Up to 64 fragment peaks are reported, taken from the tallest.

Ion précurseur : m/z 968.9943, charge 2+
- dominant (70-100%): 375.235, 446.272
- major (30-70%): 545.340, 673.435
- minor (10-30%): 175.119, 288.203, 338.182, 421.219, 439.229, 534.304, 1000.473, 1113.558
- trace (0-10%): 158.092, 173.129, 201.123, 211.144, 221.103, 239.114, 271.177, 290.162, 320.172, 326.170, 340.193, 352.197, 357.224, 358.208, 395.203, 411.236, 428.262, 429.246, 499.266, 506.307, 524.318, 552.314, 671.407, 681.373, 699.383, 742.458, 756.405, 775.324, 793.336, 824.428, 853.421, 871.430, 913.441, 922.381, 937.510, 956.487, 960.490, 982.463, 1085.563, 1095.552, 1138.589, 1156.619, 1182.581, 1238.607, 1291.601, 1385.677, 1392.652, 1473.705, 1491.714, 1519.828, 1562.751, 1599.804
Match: SLHTLFGDELC(+47.98)KVASLR
Certainty: 80%
Also possible: something unlisted (confidence 20%)
Measured neutral mass: 1935.974 Da
Identified fragments: 175.119 y1 +R, 288.203 y2 +L, 375.235 y3 +S, 446.272 y4 +A, 545.340 y5 +V, 673.435 y6 +K, 824.428 y7 +C(+47.98), 937.510 y8 +L, 1238.607 y11 +GDE, 1385.677 y12 +F, 1599.804 y14 +TL, 201.123 b2 +SL, 338.182 b3 +H, 439.229 b4 +T, 552.314 b5 +L, 699.383 b6 +F, 756.405 b7 +G, 871.430 b8 +D, 1000.473 b9 +E, 1113.558 b10 +L, 1392.652 b12 +C(+47.98)K, 1491.714 b13 +V, 1562.751 b14 +A, 158.092 y1-NH3, 271.177 y2-NH3, 357.224 y3-H2O, 358.208 y3-NH3, 428.262 y4-H2O, 429.246 y4-NH3, 320.172 b3-H2O, 421.219 b4-H2O, 534.304 b5-H2O, 681.373 b6-H2O, 853.421 b8-H2O, 982.463 b9-H2O, 1095.552 b10-H2O, 1473.705 b13-H2O, 173.129 a2, 411.236 a4, 524.318 a5, 1085.563 a10, 221.103 int(HT-H2O), 239.114 int(HT), 352.197 int(LHT), 499.266 int(HTLF)

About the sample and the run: The study covers Aedes aegypti and Dengue virus. Proteins were cut into peptides with trypsin.